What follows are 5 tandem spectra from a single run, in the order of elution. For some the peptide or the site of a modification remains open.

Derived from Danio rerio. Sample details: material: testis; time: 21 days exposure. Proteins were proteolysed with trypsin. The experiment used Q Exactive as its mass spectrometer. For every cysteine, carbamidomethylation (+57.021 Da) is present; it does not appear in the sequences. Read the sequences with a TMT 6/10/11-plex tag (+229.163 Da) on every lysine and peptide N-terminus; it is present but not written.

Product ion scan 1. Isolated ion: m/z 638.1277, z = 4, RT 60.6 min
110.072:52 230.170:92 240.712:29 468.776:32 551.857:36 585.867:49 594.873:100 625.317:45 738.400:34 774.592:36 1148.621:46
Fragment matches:
| m/z | ion |
|---|---|
| 110.072 | imm. H |
| 230.170 | whole tag |
| 585.867 | b7-H2O²⁺ |
| 594.873 | b7²⁺ |
| 625.317 | y5 |
| 738.400 | y6 |
| 1148.621 | y10 |
Best candidate: KISSVQSIVPALEIANQHR picked at isotope +1
Estimated confidence: low

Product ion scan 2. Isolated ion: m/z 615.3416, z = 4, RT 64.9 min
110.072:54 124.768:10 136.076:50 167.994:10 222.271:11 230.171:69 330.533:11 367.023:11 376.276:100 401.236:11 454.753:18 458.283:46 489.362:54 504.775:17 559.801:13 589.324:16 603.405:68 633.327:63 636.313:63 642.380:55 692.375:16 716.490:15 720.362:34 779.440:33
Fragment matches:
| m/z | ion |
|---|---|
| 110.072 | imm. H |
| 136.076 | imm. Y |
| 230.171 | whole tag |
| 376.276 | y1 |
| 401.236 | b2 |
| 489.362 | y2 |
| 504.775 | b7²⁺ |
| 559.801 | b8-H2O²⁺ |
| 603.405 | y3 |
| 633.327 | b9²⁺ |
| 642.380 | b4 |
| 716.490 | y4 |
| 779.440 | b5 |
Best candidate: GNIQHQTQEYEALLNIK picked at isotope +1
Estimated confidence: high
Monoisotopic mass: 2456.3429 Da | Bond coverage: 9 of 16 | Order not fixed by the main ion series: G1-N2, I3-Q4, Q6-T7, Q8-E9, Y10-L13

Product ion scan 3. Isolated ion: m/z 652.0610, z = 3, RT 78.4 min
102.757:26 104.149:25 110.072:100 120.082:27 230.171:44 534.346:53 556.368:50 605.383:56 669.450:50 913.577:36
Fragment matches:
| m/z | ion |
|---|---|
| 110.072 | imm. H |
| 230.171 | whole tag |
| 534.346 | y3 |
| 556.368 | b3 |
| 605.383 | y4 |
| 669.450 | b4 |
Best candidate: IVNIVSGALNHAASK picked at isotope +2
Estimated confidence: fairly high
Monoisotopic mass: 1951.1620 Da | Bond coverage: 4 of 14 | Organism: Danio rerio | Order not fixed by the main ion series: I1-N3, V5-H11, A13-K15

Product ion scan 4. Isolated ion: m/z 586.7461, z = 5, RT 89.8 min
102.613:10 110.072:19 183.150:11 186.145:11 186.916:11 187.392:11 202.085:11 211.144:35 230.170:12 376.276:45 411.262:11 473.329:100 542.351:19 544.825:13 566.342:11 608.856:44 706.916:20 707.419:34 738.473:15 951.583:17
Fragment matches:
| m/z | ion |
|---|---|
| 110.072 | imm. H |
| 183.150 | internal-IP-CO |
| 211.144 | internal-IP |
| 230.170 | whole tag |
| 376.276 | y1 |
| 411.262 | internal-PLIS |
| 473.329 | y2 |
| 542.351 | b3 |
| 544.825 | b9²⁺ |
| 608.856 | b11²⁺ |
| 706.916 | b13-H2O²⁺ |
| 707.419 | b13-H2O²⁺ isotope |
| 738.473 | b5 |
| 951.583 | b8 |
Best candidate: VNVPVVGGHAGITIIPLISQCTPK picked at isotope +1
Estimated confidence: fairly high
Monoisotopic mass: 2927.7036 Da | Bond coverage: 7 of 23 | Organism: Danio rerio | Order not fixed by the main ion series: V1-V3, P4-V5, V6-G8, A10-G11, I12-T22

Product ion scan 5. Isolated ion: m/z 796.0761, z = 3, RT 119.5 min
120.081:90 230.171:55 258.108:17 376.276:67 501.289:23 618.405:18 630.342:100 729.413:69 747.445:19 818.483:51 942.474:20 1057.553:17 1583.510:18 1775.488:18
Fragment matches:
| m/z | ion |
|---|---|
| 120.081 | imm. F |
| 230.171 | whole tag |
| 258.108 | internal-EQ |
| 376.276 | y1 |
| 618.405 | y3 |
| 630.342 | b4 |
| 729.413 | b5 |
| 747.445 | y4 |
| 818.483 | y5 |
| 1057.553 | b8 |
Best candidate: NATNVEQAFMTMAEEIK picked at isotope +1
Estimated confidence: fairly high
Monoisotopic mass: 2384.2122 Da | Bond coverage: 7 of 16 | Organism: Danio rerio | Order not fixed by the main ion series: N1-N4, E6-A8, F9-M12, E15-I16